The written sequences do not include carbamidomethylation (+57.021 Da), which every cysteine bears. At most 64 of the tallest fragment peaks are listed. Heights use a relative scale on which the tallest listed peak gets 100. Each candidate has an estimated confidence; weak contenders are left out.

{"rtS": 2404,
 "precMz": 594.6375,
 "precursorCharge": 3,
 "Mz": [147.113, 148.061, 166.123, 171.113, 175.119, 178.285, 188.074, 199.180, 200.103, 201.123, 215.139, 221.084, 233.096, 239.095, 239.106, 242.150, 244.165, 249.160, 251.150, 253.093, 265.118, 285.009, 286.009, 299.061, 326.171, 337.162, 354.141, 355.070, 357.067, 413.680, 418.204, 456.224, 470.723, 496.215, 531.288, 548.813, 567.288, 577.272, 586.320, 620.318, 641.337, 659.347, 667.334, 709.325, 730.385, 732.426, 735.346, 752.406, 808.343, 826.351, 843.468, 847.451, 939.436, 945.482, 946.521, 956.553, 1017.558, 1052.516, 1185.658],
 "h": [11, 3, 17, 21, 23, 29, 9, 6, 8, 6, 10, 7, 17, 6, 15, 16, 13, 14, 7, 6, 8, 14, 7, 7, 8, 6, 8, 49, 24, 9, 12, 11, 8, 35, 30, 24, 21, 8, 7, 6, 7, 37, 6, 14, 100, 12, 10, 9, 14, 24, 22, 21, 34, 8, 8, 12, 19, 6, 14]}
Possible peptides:
#1 MEQAHTQLIAQLNER 0.99
Modified residues: none | Calculated monoisotopic mass: 1780.8890 Da | Precursor mass error: +0.9 ppm | Share of listed intensity explained: 41% | Bonds covered: 8 of 14 | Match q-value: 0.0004
Peak assignments:
* 730.385 = y6
* 659.347 = y5
* 939.436 = b8
* 531.288 = y4
* 826.351 = b7
* 175.119 = y1
* 843.468 = y7
* 233.096 = a2
* 808.343 = b7-H2O
* 1185.658 = y10
* 956.553 = y8
* 418.204 = y3
* 752.406 = y13-H2O++
* 413.680 = b7++
* 641.337 = y5-H2O
* 337.162 = int. QAH
* 1052.516 = b9

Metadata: Organism(s): Escherichia coli. Experimental condition: run type: fraction series; strain: K12; material: affinity pull-down eluate from cell lysate; genotype: SPA-tagged nusG; treatment: anti-FLAG pull-down, bait NusG; extract: sulfo-SDA crosslinked tryptic peptides, peptide size exclusion fraction; fraction: SEC fraction 10. The protease used was trypsin. Which instrument? Orbitrap Fusion Lumos.